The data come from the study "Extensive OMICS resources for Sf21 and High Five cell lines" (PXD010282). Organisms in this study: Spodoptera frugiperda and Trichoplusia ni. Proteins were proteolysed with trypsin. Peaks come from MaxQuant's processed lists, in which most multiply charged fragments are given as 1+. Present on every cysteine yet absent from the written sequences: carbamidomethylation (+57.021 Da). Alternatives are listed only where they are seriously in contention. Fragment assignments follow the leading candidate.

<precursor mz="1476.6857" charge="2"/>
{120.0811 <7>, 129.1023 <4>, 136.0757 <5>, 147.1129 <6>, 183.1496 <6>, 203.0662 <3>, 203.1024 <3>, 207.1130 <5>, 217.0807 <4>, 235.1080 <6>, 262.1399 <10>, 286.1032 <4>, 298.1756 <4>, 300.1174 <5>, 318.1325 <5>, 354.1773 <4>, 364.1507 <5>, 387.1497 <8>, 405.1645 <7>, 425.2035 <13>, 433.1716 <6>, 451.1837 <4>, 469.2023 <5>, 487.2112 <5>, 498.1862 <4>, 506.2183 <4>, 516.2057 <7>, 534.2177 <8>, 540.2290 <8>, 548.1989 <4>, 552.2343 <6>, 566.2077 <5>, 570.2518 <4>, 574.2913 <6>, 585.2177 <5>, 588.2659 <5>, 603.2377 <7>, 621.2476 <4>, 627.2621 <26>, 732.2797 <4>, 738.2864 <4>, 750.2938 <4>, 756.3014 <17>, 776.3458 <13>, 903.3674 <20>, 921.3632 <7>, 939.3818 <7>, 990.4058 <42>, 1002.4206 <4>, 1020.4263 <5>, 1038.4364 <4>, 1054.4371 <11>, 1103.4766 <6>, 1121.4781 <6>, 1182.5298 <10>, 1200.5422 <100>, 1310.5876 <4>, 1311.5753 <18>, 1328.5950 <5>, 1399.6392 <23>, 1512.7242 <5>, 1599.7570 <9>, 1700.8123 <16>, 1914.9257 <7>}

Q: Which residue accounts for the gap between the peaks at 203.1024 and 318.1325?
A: The peaks are 115.0301 apart, matching aspartate (D) with residue mass 115.0269.

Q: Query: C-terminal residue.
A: Lysine, K.

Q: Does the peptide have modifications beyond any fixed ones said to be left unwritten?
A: No, none to report.

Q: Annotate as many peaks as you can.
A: 147.1129 is y1, 262.1399 is y2, 425.2035 is y3, 540.2290 is y4, 627.2621 is y5, 756.3014 is y6, 903.3674 is y7, 990.4058 is y8, 1103.4766 is y9, 1200.5422 is y10, 1328.5950 is y11, 1399.6392 is y12, 1512.7242 is y13, 1599.7570 is y14, 1700.8123 is y15, 1914.9257 is y17, 203.1024 is b2, 318.1325 is b3, 405.1645 is b4, 552.2343 is b5, 939.3818 is b10, 1038.4364 is b11, 129.1023 is y1-H2O, 738.2864 is y6-H2O, 1182.5298 is y10-H2O, 1310.5876 is y11-H2O, 1311.5753 is y11-NH3, 300.1174 is b3-H2O, 387.1497 is b4-H2O, 534.2177 is b5-H2O, 621.2476 is b6-H2O, 750.2938 is b7-H2O, 921.3632 is b10-H2O, 1020.4263 is b11-H2O, 1121.4781 is b12-H2O, 203.0662 is DS internal, 207.1130 is SF-CO internal, 217.0807 is TD internal, 235.1080 is SF internal, 298.1756 is PIS internal, 364.1507 is FSE internal, 451.1837 is TDSF internal, 574.2913 is PISFE internal, 120.0811 is Imm-F, 136.0757 is Imm-Y

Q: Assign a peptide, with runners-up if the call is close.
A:
1. TTDSFSEGGGVTITSIAQPISFESDYDK - 99%

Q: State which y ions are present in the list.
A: y1, y2, y3, y4, y5, y6, y7, y8, y9, y10, y11, y12, y13, y14, y15 and y17.

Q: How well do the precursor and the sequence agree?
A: +0.3 ppm, based on a calculated m/z of 1476.6853.